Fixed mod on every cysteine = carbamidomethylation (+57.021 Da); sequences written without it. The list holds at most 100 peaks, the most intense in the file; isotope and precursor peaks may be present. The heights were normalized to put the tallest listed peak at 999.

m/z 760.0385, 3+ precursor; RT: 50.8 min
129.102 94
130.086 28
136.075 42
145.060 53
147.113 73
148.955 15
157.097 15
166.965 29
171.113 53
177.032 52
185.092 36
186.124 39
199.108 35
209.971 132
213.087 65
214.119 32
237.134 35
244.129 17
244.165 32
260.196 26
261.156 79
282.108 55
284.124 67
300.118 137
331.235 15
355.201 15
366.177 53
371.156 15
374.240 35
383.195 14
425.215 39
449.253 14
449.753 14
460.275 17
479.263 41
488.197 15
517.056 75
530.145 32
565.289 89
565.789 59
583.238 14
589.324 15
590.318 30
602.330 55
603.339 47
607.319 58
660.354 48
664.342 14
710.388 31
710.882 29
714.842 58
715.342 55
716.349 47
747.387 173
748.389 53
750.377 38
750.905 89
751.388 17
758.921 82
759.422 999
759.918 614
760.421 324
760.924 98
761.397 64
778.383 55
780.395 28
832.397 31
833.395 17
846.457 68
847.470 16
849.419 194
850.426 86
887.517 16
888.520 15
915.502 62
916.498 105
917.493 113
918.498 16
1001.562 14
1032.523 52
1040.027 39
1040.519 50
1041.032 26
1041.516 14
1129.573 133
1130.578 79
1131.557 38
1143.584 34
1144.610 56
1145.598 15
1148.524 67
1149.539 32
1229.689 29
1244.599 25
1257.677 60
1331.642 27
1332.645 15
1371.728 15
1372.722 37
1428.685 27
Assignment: VHELQGNAPSDPDAVSAEEALK picked at isotope +1 (90%)
Chemical formula: C96H153N27O37
Monoisotopic mass: 2276.0921 Da
From protein: Elongator complex protein 1 (ELP1, O95163)
Location: 858-879
Residues whose order the peaks leave open: V1-H2
Peak assignments: y1-18 = 129.102; y1-17 = 130.086; y1 = 147.113; internal PS-28 = 157.097; internal AV = 171.113; internal PS = 185.092; internal DP = 213.087; b2 = 237.134; y2 = 260.196; internal PSD-18 = 282.108; internal PDA = 284.124; internal PSD = 300.118; y3 = 331.235; b3 = 366.177; internal APSD = 371.156; internal PDAV = 383.195; b8^2 = 425.215; y4 = 460.275; b4 = 479.263; y11^2 = 565.289; y11^2 iso1 = 565.789; internal PSDPDA = 583.238; y5 = 589.324; b5 = 607.319; y6 = 660.354; b6 = 664.342; y14^2 = 714.842; y14^2 iso1 = 715.342; y7 = 747.387; y7 iso1 = 748.389; b7 = 778.383; b8-17 = 832.397; b8-17 iso1 = 833.395; y8 = 846.457; b8 = 849.419; b8 iso1 = 850.426; y9 = 917.493; y9 iso1 = 918.498; y10 = 1032.523; y11 = 1129.573; y11 iso1 = 1130.578; b11 = 1148.524; y12 = 1244.599; y13 = 1331.642; y13 iso1 = 1332.645; y14 = 1428.685

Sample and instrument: The sample originates from Homo sapiens. Conditions of this sample: strain: HEK293; material: cells; method: affinity purification LC-MS/MS, Q Exactive. Protease: trypsin. The experiment used HCD for fragmentation.